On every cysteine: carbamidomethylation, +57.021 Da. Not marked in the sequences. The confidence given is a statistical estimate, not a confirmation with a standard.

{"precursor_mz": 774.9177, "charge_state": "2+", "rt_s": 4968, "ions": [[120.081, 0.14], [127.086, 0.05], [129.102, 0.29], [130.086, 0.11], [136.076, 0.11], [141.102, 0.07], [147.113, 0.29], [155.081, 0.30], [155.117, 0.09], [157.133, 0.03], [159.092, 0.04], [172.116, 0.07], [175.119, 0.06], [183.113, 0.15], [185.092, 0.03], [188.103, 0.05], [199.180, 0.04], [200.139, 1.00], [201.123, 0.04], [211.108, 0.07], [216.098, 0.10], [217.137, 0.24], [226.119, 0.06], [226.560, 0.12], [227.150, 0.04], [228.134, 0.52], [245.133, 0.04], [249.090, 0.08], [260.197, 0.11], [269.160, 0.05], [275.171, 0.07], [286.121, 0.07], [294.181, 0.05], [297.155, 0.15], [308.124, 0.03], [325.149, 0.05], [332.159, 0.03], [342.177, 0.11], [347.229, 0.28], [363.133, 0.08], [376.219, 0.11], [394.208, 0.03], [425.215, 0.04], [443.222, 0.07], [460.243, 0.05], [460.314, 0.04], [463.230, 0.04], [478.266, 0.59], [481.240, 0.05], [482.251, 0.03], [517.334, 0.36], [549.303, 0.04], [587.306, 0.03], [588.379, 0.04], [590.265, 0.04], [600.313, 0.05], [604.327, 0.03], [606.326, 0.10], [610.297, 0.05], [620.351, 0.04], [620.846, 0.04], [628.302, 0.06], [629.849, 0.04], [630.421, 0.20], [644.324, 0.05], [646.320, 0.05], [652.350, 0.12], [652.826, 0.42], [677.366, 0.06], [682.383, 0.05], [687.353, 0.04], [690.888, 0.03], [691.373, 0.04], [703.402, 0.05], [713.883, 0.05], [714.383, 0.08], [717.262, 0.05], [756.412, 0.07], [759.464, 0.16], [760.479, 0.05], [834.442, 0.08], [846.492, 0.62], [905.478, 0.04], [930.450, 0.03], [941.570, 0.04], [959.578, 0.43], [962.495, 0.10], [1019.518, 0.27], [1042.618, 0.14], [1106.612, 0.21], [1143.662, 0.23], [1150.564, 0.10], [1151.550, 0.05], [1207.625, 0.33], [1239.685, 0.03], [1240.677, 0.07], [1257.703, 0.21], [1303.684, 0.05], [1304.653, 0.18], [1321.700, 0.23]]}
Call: NLNTM[Oxidation]LSEIGLSLK (confidence 0.99)
Calculated mass: 1547.8229 Da; Bond coverage: 12 of 13; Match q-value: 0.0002; Protein: Endoribonuclease L-PSP, putative (Ferpe_0215, H9UA23); Position in protein: 56-69; Organism: Fervidobacterium pennivorans; Measured neutral mass: 1547.821 Da
Fragment annotation:
m/z 147.113: y1
m/z 260.197: y2
m/z 347.229: y3
m/z 460.314: y4
m/z 517.334: y5
m/z 630.421: y6
m/z 759.464: y7
m/z 846.492: y8
m/z 959.578: y9
m/z 1106.612: y10
m/z 1321.700: y12
m/z 228.134: b2
m/z 342.177: b3
m/z 443.222: b4
m/z 590.265: b5
m/z 129.102: y1-H2O
m/z 130.086: y1-NH3
m/z 941.570: y9-H2O
m/z 1042.618: y10-CH4SO
m/z 1143.662: y11-CH4SO
m/z 1257.703: y12-CH4SO
m/z 1303.684: y12-H2O
m/z 652.350: y12-H2O++
m/z 211.108: b2-NH3
m/z 325.149: b3-NH3
m/z 425.215: b4-H2O
m/z 200.139: a2
m/z 183.113: int LS-H2O
m/z 188.103: int NT-CO
m/z 201.123: int LS
m/z 216.098: int NT
m/z 249.090: int TM[Oxidation]
m/z 363.133: int NTM[Oxidation]
Apparently also in the isolation window: MIPGMGGAMDLVTGAK (2+, m/z 774.88): b2 245.133, y3 275.171, y4 376.219, y7 703.402, y8 834.442, y9 905.478, y10 962.495, y11 1019.518, y12 1150.564

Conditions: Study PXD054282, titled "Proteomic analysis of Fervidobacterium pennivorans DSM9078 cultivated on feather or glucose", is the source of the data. The sample material stems from Fervidobacterium pennivorans DSM 9078. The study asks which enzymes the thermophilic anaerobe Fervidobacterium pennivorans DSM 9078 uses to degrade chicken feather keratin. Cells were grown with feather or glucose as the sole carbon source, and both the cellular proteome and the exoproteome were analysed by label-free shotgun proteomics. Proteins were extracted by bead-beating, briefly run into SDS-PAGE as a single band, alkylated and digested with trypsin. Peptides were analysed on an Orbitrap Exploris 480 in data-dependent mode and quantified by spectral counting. Sample details: strain: DSM 9078; genome: CP003260. The protein sample was treated with trypsin for digestion. Acquisition instrument: Orbitrap Exploris 480.